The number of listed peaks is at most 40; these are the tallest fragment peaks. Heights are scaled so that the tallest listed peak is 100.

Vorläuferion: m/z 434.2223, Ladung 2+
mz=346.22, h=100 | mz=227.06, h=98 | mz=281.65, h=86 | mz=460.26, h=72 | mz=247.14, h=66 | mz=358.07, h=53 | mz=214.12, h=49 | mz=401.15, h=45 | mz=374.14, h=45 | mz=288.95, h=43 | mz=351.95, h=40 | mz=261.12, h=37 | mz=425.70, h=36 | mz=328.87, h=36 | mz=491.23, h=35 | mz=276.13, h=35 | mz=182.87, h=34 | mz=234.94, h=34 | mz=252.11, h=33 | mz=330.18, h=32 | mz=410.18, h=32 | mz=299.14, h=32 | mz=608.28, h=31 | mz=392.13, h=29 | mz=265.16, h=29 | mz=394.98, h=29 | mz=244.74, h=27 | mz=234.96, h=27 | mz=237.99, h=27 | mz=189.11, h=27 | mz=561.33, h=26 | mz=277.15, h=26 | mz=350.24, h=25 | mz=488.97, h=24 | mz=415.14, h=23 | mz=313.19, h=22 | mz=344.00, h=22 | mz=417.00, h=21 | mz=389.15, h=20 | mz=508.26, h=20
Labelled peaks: 261.12 (y2+), 247.14 (b2+), 346.22 (b3+), 460.26 (b4+), 425.70 (precursor-NH3++), 313.19 (internal VVN)
Interpretation: FVVNFQN [80%] or none of these [20%]
Measured neutral mass: 866.430 Da

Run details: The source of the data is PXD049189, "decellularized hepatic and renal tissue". Sample: Mus musculus. The sample was digested using trypsin. Instrument = impact II.